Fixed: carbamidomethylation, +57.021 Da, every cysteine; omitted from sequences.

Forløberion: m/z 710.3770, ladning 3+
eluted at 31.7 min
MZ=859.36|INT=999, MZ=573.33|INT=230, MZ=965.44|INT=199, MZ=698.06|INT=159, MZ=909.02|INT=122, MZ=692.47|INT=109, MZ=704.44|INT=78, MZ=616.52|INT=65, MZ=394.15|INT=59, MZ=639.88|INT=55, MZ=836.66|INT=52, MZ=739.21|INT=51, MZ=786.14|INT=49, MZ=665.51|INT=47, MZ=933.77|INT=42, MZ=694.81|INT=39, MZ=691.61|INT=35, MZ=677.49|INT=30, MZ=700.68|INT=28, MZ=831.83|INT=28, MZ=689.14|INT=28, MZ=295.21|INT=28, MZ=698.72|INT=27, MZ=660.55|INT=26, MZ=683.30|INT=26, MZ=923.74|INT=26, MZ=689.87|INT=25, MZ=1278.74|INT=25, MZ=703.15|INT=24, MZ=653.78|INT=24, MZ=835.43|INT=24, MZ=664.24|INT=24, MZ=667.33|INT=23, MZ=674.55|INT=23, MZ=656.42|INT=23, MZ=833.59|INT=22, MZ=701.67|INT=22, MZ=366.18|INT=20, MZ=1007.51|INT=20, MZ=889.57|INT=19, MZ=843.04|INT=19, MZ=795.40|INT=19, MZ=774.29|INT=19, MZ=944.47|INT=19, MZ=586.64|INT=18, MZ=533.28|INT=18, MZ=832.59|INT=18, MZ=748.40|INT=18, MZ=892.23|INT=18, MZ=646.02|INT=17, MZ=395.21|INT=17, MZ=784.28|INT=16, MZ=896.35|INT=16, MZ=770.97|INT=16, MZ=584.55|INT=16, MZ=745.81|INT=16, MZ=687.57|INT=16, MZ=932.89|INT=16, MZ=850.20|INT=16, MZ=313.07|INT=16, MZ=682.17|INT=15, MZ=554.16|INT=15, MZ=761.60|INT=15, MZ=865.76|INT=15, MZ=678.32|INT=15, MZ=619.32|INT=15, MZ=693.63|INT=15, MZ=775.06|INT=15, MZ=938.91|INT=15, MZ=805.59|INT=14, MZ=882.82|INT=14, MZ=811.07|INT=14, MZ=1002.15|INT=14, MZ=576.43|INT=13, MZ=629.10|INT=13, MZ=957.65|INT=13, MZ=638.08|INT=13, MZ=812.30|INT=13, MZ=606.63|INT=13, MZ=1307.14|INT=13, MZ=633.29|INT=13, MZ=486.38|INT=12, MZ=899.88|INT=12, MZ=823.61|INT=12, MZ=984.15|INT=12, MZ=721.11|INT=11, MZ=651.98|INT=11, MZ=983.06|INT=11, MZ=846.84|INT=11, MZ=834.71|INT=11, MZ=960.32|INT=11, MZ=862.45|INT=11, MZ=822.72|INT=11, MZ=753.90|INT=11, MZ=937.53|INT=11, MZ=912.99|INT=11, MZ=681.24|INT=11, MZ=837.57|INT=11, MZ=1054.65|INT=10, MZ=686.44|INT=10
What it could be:
#1 QALVPQVDGLTS(fo)GSSKLNMR: 70%
#2 QALVPQVDGLTSGS(fo)SKLNMR: 10%
#3 anything else: 20%
Measured neutral mass: 2128.109 Da
Annotated peaks for the first candidate:
859.36 → y16^2+
573.33 → y16^3+
965.44 → y18^2+
909.02 → y17^2+
704.44 → precursor-H2O^3+
394.15 → b4-H2O
639.88 → y12^2+
691.61 → b14^2+
295.21 → b3-H2O
1278.74 → y12
835.43 → y7
833.59 → b8-H2O
395.21 → b4-H2O isotope
834.71 → b8-H2O isotope

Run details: Species sampled: Lactiplantibacillus plantarum WCFS1. Experimental condition: strain: WCFS1; material: culture supernatant proteins; medium: chemically defined medium; extract: TCA precipitation, SDS-PAGE gel slices; genotype: lgt deletion mutant; fraction: gel slice 5. Protein digestion was performed with trypsin. Fragmentation by CID; spectra measured on LTQ Orbitrap. MS2 resolution: low (0.5 m/z tolerance).